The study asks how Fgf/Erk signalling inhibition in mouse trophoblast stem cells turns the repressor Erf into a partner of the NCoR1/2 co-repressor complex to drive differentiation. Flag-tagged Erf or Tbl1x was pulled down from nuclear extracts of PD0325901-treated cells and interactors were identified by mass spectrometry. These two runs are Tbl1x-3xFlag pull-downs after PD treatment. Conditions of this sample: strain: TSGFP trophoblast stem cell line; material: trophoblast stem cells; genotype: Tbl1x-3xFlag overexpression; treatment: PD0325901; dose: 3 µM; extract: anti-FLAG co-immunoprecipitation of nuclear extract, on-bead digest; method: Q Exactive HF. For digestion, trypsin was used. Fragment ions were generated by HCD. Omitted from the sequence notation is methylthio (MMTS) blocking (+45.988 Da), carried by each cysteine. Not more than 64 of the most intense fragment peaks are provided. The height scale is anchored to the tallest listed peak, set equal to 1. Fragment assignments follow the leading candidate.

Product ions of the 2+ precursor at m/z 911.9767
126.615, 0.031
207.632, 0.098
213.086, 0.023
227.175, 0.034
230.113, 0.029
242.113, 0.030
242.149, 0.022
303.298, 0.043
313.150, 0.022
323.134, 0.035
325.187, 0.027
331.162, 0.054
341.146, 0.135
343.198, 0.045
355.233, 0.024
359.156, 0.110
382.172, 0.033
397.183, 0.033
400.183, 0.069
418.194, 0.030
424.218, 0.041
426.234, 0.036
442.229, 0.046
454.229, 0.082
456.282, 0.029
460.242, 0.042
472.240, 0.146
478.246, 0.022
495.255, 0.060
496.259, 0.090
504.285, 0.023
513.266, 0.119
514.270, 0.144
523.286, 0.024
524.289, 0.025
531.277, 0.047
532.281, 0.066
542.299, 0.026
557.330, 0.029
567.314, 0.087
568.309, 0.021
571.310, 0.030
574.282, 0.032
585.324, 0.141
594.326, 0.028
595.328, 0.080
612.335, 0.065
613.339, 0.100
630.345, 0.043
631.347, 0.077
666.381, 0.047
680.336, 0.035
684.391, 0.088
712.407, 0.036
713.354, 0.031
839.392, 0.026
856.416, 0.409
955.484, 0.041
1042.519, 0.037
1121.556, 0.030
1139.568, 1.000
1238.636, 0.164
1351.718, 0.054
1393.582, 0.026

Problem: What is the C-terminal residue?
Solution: Lysine, written K.

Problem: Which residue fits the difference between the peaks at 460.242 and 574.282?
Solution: The gap amounts to 114.040; the matching residue is asparagine (N) at residue mass 114.043.

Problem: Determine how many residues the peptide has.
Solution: Peptide length = 17 residues.

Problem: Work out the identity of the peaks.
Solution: {"460.242": "y4+", "574.282": "y5+", "856.416": "y8+", "955.484": "y9+", "478.246": "y9++", "1042.519": "y10+", "1139.568": "y11+", "1238.636": "y12+", "1351.718": "y13+", "359.156": "b3+", "472.240": "b4+", "585.324": "b5+", "684.391": "b6+", "442.229": "y4-H2O+", "839.392": "y8-NH3+", "1121.556": "y11-H2O+", "213.086": "b2-H2O+", "341.146": "b3-H2O+", "454.229": "b4-H2O+", "567.314": "b5-H2O+", "666.381": "b6-H2O+", "331.162": "a3+", "557.330": "a5+", "227.175": "internal LL", "230.113": "internal TQ", "242.149": "internal QL", "325.187": "internal TQL-H2O", "343.198": "internal TQL", "355.233": "internal QLL", "397.183": "internal PGQN", "456.282": "internal TQLL"}

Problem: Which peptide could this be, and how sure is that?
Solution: ETQLLVPSVPGQNPESK (near certain, 99%)